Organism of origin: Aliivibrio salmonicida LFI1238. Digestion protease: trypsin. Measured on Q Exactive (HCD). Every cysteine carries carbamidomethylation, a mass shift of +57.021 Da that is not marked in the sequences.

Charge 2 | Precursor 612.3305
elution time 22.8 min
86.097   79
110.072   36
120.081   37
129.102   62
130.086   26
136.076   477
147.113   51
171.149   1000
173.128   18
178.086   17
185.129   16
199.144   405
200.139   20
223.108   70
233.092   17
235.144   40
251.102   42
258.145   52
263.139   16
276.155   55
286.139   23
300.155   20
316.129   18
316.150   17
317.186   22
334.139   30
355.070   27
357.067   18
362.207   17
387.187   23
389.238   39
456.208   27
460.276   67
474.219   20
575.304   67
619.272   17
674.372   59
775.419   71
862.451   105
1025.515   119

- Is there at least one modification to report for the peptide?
  No, none to report.

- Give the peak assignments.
  147.113 is y1 +K; 276.155 is y2 +E; 389.238 is y3 +I; 460.276 is y4 +A; 575.304 is y5 +D; 674.372 is y6 +V; 775.419 is y7 +T; 862.451 is y8 +S; 1025.515 is y9 +Y; 199.144 is b2 +VV; 362.207 is b3 +Y; 129.102 is y1-H2O; 130.086 is y1-NH3; 258.145 is y2-H2O; 171.149 is a2; 185.129 is int. AI; 223.108 is int. YS-CO; 233.092 is int. YS-H2O; 235.144 is int. VY-CO; 251.102 is int. YS; 263.139 is int. VY; 286.139 is int. VDA; 300.155 is int. DAI; 316.150 is int. TVD; 387.187 is int. TVDA; 86.097 is immonium L/I; 136.076 is immonium Y

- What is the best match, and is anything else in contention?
  VVYSTVDAIEK - 99%

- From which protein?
  Alanine dehydrogenase (aladh, B6ENN0), residues 217 to 227.

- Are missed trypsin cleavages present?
  The peptide contains none.